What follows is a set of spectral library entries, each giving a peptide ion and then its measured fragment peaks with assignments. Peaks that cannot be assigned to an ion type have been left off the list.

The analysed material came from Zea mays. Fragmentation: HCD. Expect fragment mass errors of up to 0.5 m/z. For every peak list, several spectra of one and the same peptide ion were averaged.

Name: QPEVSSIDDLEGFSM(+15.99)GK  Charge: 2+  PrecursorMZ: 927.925
ion at 147.15, 150 "y1"
ion at 187.17, 181 "y2-NH3"
ion at 204.22, 145 "y2"
ion at 208.19, 328 "b2-H2O"
ion at 338.19, 766 "b3-NH3"
ion at 351.22, 149 "y3"
ion at 437.26, 417 "b4-NH3"
ion at 438.31, 398 "y4"
ion at 524.29, 275 "b5-NH3"
ion at 642.38, 415 "y6"
ion at 771.52, 215 "y7"
ion at 838.44, 161 "b8-H2O"
ion at 884.51, 211 "y8"
ion at 919.16, 999 "parent-H2O 2+"
ion at 953.58, 210 "b9-H2O"
ion at 999.59, 185 "y9"
ion at 1114.52, 344 "y10"
ion at 1195.69, 178 "b11-H2O"
ion at 1252.58, 175 "b12-H2O"
ion at 1314.65, 305 "y12"
ion at 1401.81, 310 "y13"
ion at 1402.83, 154 "y13 isotope"
Confidence in the match: very high